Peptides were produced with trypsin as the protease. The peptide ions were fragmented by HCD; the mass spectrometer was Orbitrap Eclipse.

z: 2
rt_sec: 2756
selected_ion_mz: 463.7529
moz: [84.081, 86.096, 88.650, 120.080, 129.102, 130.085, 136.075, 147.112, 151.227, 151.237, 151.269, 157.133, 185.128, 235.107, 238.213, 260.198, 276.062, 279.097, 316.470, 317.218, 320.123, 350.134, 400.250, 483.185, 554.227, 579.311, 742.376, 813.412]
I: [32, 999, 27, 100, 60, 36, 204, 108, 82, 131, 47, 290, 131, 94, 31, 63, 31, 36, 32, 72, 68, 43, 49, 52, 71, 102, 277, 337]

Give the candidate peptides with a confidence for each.
IAYDFGIK, 99%

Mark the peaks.
84.081 immonium K-NH3 | 86.096 immonium L/I | 120.080 immonium F | 129.102 y1-H2O | 130.085 y1-NH3 | 136.075 immonium Y | 147.112 y1 | 157.133 a2 | 185.128 b2 | 235.107 internal-AY | 260.198 y2 | 279.097 internal-YD | 317.218 y3 | 320.123 internal-DFG | 350.134 internal-AYD | 483.185 internal-YDFG | 579.311 y5 | 742.376 y6 | 813.412 y7

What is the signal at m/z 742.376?
m/z 742.376 is y6: the last 6 residues (YDFGIK), charge 1+.

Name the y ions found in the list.
y1, y2, y3, y5, y6 and y7.